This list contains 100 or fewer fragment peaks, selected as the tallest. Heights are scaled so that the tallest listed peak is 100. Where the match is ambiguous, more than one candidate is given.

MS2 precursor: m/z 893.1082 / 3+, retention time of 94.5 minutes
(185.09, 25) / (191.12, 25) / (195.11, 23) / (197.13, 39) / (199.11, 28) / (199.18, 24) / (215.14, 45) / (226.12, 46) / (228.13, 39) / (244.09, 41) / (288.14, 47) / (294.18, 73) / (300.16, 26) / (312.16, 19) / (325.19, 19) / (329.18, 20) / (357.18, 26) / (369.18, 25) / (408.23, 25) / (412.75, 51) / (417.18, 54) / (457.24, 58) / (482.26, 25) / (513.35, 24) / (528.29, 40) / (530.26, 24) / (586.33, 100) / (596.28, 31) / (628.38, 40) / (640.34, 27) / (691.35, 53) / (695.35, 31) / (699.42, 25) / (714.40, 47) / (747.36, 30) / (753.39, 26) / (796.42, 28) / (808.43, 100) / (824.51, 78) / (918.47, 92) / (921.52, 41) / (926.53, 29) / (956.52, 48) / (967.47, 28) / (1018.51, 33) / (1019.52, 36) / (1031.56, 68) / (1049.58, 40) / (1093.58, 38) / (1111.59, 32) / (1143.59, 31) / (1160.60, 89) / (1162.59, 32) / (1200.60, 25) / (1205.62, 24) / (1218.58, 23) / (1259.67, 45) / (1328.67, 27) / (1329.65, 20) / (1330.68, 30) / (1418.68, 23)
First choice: MSKTVDLQDAEEAVELVQYAYFK
Est. probability: 0.99
Theoretical neutral mass: 2676.2993 Da
Precursor mass error: +1.3 ppm
Protein: DNA replication licensing factor MCM3 (Mcm3, P25206)
Protein positions: 633-655
Organism: Mus musculus
Measured neutral mass: 2676.303 Da
What each peak is: 918.47 y7 | 1160.60 y9 | 294.18 y2 | 1031.56 y8 | 457.24 y3 | 691.35 y5 | 1259.67 y10 | 528.29 y4 | 1143.59 y9-NH3 | 357.18 internal-DLQ | 300.16 internal-EAV | 530.26 b5-NH3 | 1218.58 b11

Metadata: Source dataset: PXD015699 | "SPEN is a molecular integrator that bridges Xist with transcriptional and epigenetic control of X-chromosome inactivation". Sample from Mus musculus. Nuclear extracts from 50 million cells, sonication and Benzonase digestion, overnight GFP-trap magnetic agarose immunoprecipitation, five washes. For digestion, trypsin was used. Spectra were recorded on Q Exactive HF-X using HCD fragmentation.